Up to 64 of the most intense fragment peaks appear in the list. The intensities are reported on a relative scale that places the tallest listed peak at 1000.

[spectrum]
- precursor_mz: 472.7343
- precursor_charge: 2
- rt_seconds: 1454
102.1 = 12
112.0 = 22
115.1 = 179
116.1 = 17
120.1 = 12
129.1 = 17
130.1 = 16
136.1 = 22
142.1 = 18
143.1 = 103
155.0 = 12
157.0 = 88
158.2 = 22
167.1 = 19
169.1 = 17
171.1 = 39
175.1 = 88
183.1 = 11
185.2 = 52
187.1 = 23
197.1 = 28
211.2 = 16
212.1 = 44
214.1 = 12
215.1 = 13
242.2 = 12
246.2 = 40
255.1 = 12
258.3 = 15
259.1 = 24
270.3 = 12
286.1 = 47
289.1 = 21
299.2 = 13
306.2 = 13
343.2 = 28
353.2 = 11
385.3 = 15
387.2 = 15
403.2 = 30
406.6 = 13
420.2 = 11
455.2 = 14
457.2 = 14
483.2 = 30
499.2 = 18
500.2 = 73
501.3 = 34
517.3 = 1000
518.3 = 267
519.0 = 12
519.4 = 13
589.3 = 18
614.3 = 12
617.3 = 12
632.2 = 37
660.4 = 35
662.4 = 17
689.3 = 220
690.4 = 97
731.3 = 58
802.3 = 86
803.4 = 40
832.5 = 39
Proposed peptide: AALGDPNMR
Confidence in the match: 99%
Calculated mass: 943.4546 Da; Error: -0.5 ppm; Share of listed intensity explained: 70%; Bonds covered: 5 of 8; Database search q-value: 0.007; From protein: glutamate--tRNA ligase (CHLRE_11g467547v5, A8JF35); Location: 699-707; Observed mass: 943.454 Da; Stretches of unproven order: P6-M8
Explained peaks:
  115.1 a2
  143.1 b2
  157.0 y1-H2O
  175.1 y1
  259.1 y4++
  289.1 y2-NH3
  403.2 y3-NH3
  500.2 y4-NH3
  517.3 y4
  518.3 y4 isotope
  632.2 y5
  689.3 y6
  690.4 y6 isotope
  802.3 y7
  803.4 y7 isotope

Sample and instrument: Sample: Chlamydomonas reinhardtii. Conditions of this sample: material: cells; genotype: expressing Venus-3xFLAG-tagged chloroplast protein; treatment: anti-FLAG affinity purification; medium: TP medium, air bubbling, 150 umol photons m-2 s-1 light; extract: FLAG pull-down eluate, in-gel tryptic digest. Digested with trypsin. The mass spectrometer was Orbitrap Fusion Lumos. Fragment masses are of low resolution, good to about 0.5 m/z.